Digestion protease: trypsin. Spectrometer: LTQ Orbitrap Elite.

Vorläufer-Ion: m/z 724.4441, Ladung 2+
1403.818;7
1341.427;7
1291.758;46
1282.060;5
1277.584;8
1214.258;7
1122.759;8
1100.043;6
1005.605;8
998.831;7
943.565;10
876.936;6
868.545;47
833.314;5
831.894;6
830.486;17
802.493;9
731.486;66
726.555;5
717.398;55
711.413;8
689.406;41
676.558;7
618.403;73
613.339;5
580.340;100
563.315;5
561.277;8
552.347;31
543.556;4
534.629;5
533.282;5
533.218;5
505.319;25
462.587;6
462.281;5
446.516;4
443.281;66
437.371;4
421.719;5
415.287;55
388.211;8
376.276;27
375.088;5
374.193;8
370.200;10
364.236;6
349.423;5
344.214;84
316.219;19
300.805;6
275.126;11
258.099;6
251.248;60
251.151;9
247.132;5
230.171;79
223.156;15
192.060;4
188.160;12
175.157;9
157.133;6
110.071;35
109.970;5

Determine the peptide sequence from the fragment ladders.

With m/z 724.4441 and charge 2+, the precursor has a neutral mass of 1446.874 Da.

y ladder as read from the C-terminus, with water plus a proton (19.018) as the base:
y1 376.276: +357.258 = K(+229.16)
y2 505.319: +129.043 = E
y3 618.403: +113.084 = L/I
y4 731.486: +113.083 = L/I
y5 868.545: +137.059 = H
y6 1005.605: +137.060 = H
End of the y ladder to MH+: 442.28 = possibly G + R, or N + V, after taking off the terminal +229.16 (order not shown)

We read the b series from the N-terminus, starting from a proton (1.007):
b1 344.214: +343.207 = N with the terminal +229.16
b2 443.281: +99.067 = V
b3 580.340: +137.059 = H
b4 717.398: +137.058 = H
b5 830.486: +113.088 = L/I
b6 943.565: +113.079 = L/I
MH+ less water exceeds the last b ion by 486.31, corresponding to possibly E + K(+229.16) (order not shown)

The matched peptide is (+229.16)-NVHHIIEK(+229.16), calculated mass 1446.871 Da. The masses do not tell L from I, so that choice is not read from the ladders.

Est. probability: 99%
Ion assignments: 376.276 is y1 | 505.319 is y2 | 618.403 is y3 | 731.486 is y4 | 868.545 is y5 | 1005.605 is y6 | 344.214 is b1 | 443.281 is b2 | 580.340 is b3 | 717.398 is b4 | 830.486 is b5 | 943.565 is b6 | 563.315 is b3-NH3 | 316.219 is a1 | 415.287 is a2 | 552.347 is a3 | 689.406 is a4 | 802.493 is a5 | 223.156 is internal-HI-CO | 247.132 is internal-HH-CO | 251.151 is internal-HI | 275.126 is internal-HH | 364.236 is internal-HII | 374.193 is internal-VHH | 388.211 is internal-HHI | 110.071 is immonium H | 230.171 is intact tag